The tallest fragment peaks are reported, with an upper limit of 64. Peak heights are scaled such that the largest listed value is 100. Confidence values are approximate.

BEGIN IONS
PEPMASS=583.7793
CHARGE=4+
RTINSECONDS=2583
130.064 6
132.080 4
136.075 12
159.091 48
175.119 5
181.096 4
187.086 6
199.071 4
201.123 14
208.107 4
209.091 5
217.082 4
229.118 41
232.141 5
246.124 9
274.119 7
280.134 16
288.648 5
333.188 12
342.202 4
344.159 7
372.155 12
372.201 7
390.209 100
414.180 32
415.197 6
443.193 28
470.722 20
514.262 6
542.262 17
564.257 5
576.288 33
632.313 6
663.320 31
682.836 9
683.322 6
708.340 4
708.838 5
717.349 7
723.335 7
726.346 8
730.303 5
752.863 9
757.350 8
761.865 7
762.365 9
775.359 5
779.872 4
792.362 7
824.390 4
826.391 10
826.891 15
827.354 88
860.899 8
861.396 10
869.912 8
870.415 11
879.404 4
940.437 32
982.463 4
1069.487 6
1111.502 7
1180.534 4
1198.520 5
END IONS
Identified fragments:
136.075 imm(Y)
159.091 imm(W)
175.119 y1
199.071 internal-SE-H2O
208.107 b2-H2O
209.091 b2-NH3
217.082 internal-SE
232.141 y2
246.124 internal-SW-CO
274.119 internal-SW
280.134 y5-NH3^2
288.648 y5^2
333.188 y3
372.155 b3-NH3
372.201 y4-H2O
390.209 y4
443.193 b4-NH3
542.262 b5-NH3
576.288 y5
632.313 b12-H2O^2
663.320 y6
682.836 b13-H2O^2
683.322 b13-NH3^2
726.346 b14-H2O^2
757.350 b7-H2O
761.865 b15-H2O^2
762.365 b15-NH3^2
775.359 b7
792.362 y7
826.391 b16-H2O^2
826.891 b16-H2O^2+i
869.912 b17-H2O^2
870.415 b17-H2O^2+i
Potential peptides:
  QPYAVSELAGHQTSAESWGTGR: high, 90%
Mods: none; Formula: C100H150N30O35; Calculated monoisotopic mass: 2331.0880 Da; Bonds covered: 8 of 21; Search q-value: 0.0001; From protein: Large ribosomal subunit protein uL4 (RPL4, P36578); Protein's organism: Homo sapiens; Precursor neutral mass: 2331.088 Da; Order taken from the database: Q1-E7, L8-A15
Probably mixed in: VELPTC[Carbamidomethyl]MYR, charge 2, m/z 584.78; its peaks: b2 229.118, b3 342.202, y5 730.303, y6 827.354, y7 940.437, y8 1069.487

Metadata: The sample was prepared from Homo sapiens. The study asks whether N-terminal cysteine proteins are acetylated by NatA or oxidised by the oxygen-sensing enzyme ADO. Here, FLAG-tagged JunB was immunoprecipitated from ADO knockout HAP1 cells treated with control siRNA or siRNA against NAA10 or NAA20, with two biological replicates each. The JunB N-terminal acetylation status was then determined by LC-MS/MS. Experimental condition: strain: HAP1; material: cells; genotype: ADO knockout, transfected with JUNB-FLAG plasmid; health: chronic myelogenous leukemia derived cell line; treatment: non-targeting control siRNA; dose: 25 nM siRNA; medium: IMDM; extract: JUNB-FLAG immunoprecipitation (Flag-Trap), Arg-C digest. Precursors were fragmented using HCD; instrument: Orbitrap Eclipse.